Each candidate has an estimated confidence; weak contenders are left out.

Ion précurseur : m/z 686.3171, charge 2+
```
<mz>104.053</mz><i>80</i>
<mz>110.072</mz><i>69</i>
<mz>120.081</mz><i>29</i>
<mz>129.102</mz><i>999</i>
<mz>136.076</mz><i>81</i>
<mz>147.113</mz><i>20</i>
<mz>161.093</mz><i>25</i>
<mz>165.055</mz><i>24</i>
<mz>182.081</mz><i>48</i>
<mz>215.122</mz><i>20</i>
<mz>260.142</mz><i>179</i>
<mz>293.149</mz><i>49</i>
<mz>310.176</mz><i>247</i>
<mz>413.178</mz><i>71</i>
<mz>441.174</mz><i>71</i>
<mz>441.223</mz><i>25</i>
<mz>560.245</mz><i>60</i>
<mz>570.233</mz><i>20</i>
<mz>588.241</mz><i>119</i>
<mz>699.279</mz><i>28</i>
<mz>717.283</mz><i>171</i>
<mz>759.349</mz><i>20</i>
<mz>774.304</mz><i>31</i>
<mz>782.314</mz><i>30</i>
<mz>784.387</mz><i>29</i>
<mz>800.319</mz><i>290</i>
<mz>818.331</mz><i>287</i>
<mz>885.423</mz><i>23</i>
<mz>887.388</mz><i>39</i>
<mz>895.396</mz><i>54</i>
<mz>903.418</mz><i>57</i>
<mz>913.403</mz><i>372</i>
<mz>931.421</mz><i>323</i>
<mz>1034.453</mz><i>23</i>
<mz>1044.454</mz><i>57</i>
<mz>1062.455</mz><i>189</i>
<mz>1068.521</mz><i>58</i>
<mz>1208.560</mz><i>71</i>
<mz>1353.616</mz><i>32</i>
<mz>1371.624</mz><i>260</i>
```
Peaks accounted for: 104.053 -> Imm-M, 110.072 -> Imm-H, 120.081 -> Imm-F, 136.076 -> Imm-Y, 161.093 -> a2+, 182.081 -> y1+, 260.142 -> int. MK, 293.149 -> y2-NH3+, 310.176 -> y2+, 413.178 -> a4+, 441.174 -> b4+, 560.245 -> a5+, 570.233 -> b5-H2O+, 588.241 -> b5+, 699.279 -> b6-H2O+, 717.283 -> b6+, 784.387 -> y6+, 800.319 -> b7-H2O+, 818.331 -> b7+, 903.418 -> a8+, 913.403 -> b8-H2O+, 931.421 -> b8+, 1044.454 -> b9-H2O+, 1062.455 -> b9+, 1068.521 -> y8+, 1371.624 -> parent+
Best hit: TSDHFETIMKY
ID confidence: 0.99
Close rivals: none found
Modified residues: none
Formula: C61H90N14O20S
Calculated monoisotopic mass: 1370.6177 Da
Mass error: +1.5 ppm
Explained intensity: 70%
Cleavages seen: 8 of 10
From protein: Bifunctional glutamate/proline--tRNA ligase (EPRS1, P07814)
Neutral mass: 1370.620 Da
Order not shown by the fragments: T1-D3

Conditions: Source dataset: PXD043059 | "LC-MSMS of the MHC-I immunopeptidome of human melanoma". Sample organism: Homo sapiens. The sample: extract: MHC class I immunoprecipitated peptides. Protease digestion: not performed. Instrument = orbitrap.